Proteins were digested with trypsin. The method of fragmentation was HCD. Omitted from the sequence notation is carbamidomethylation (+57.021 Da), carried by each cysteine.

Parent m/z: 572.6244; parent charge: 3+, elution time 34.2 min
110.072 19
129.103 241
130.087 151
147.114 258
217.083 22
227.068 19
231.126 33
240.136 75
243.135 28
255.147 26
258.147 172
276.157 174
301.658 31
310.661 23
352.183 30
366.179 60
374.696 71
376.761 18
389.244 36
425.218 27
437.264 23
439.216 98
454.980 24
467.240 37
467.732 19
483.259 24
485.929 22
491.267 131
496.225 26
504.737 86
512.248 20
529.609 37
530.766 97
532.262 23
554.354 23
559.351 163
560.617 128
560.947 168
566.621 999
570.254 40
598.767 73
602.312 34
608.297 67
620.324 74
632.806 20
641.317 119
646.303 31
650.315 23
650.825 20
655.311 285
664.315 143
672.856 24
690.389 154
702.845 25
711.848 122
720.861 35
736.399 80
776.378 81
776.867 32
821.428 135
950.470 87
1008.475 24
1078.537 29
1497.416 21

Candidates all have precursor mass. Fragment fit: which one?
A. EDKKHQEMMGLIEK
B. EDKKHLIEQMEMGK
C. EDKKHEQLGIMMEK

It's A: EDKKHQEMMGLIEK. Matched b and y ions by option: 12 for A, 4 for B and 7 for C.

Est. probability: 99%
Peak labels:
110.072  Imm-H
129.103  y(1)-18
130.087  y(1)-17
147.114  y(1)
217.083  a(2)
227.068  b(2)-18
243.135  int IE
258.147  y(2)-18
276.157  y(2)
310.661  b(5)-18(2+)
374.696  b(6)-18(2+)
389.244  y(3)
439.216  b(7)-18(2+)
483.259  b(4)-18
491.267  y(12)(3+)
504.737  b(8)-18(2+)
529.609  y(13)(3+)
530.766  y(9)-18(2+)
559.351  y(5)
566.621  p-18(3+)
570.254  b(9)-18(2+)
598.767  b(10)-18(2+)
608.297  y(10)(2+)
620.324  b(5)-18
655.311  b(11)-18(2+)
664.315  b(11)(2+)
690.389  y(6)
711.848  b(12)-18(2+)
720.861  b(12)(2+)
736.399  y(12)(2+)
776.378  b(13)-18(2+)
776.867  b(13)-17(2+)
821.428  y(7)
950.470  y(8)
1008.475  b(8)-18
1078.537  y(9)